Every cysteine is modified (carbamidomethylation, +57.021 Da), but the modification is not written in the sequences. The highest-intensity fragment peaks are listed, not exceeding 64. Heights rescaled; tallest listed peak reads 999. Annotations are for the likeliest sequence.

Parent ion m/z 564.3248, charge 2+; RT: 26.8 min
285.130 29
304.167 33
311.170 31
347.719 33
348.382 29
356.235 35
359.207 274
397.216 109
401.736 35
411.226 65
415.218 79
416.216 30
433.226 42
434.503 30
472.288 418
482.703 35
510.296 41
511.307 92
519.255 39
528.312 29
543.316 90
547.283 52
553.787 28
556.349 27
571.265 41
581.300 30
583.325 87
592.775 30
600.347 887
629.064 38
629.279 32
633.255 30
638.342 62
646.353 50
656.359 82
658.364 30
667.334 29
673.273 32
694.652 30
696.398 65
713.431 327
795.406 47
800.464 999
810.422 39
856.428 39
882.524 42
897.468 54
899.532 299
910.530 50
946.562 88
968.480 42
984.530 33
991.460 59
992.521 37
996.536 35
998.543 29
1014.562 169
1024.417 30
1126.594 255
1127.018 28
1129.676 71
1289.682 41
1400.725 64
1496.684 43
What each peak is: 359.207 y3+ | 415.218 b4+ | 472.288 y4+ | 510.296 b5-H2O+ | 583.325 y5-NH3+ | 600.347 y5+ | 656.359 b6+ | 696.398 y6-NH3+ | 713.431 y6+ | 800.464 y7+ | 899.532 y8+ | 996.536 y9-H2O+ | 1014.562 y9+
Best match: LDVSLQLPSR - 50%; else LDVSIQLPSR - 50%
Neutral mass: 1126.635 Da

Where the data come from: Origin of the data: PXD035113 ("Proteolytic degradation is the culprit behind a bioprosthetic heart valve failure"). In terms of species, the sample is from Homo sapiens. The protease used was trypsin. Instrument used: maXis.